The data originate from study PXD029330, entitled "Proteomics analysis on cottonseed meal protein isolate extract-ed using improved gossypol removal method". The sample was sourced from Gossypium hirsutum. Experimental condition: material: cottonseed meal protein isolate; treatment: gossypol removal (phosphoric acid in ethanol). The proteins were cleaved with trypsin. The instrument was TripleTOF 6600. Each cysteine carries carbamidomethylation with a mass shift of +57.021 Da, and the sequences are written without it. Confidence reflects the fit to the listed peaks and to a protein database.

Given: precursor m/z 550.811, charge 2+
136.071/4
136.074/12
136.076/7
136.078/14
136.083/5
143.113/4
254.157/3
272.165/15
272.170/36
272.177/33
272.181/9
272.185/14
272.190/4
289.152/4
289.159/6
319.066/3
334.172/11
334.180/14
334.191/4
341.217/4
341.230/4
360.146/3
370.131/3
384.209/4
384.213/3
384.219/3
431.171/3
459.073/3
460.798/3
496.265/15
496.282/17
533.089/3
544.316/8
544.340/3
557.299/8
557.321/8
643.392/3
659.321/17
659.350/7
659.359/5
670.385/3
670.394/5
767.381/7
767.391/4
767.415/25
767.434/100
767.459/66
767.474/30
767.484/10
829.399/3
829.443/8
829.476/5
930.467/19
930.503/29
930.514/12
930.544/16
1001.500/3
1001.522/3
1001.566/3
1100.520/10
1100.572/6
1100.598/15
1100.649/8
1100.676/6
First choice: VAYPIVADPR
Match probability: 0.99
PTMs: none; Theoretical neutral mass: 1099.6026 Da; From protein: Peroxiredoxin (LOC107896588, A0A1U8ILL6); Species: Gossypium hirsutum; Precursor neutral mass: 1099.607 Da
Annotation:
136.071/4 ?
136.074/12 ?
136.076/7 imm Y
136.078/14 ?
136.083/5 ?
143.113/4 ?
254.157/3 ?
272.165/15 ?
272.170/36 y2
272.177/33 ?
272.181/9 ?
272.185/14 ?
272.190/4 ?
289.152/4 ?
289.159/6 ?
319.066/3 ?
334.172/11 ?
334.180/14 b3
334.191/4 ?
341.217/4 ?
341.230/4 ?
360.146/3 ?
370.131/3 ?
384.209/4 ?
384.213/3 ?
384.219/3 y7++
431.171/3 ?
459.073/3 ?
460.798/3 ?
496.265/15 ?
496.282/17 ?
533.089/3 ?
544.316/8 b5
544.340/3 ?
557.299/8 y5
557.321/8 ?
643.392/3 b6
659.321/17 ?
659.350/7 ?
659.359/5 ?
670.385/3 y6
670.394/5 ?
767.381/7 ?
767.391/4 ?
767.415/25 ?
767.434/100 y7
767.459/66 ?
767.474/30 ?
767.484/10 ?
829.399/3 ?
829.443/8 b8
829.476/5 ?
930.467/19 ?
930.503/29 y8
930.514/12 ?
930.544/16 ?
1001.500/3 ?
1001.522/3 y9
1001.566/3 ?
1100.520/10 ?
1100.572/6 ?
1100.598/15 p
1100.649/8 ?
1100.676/6 ?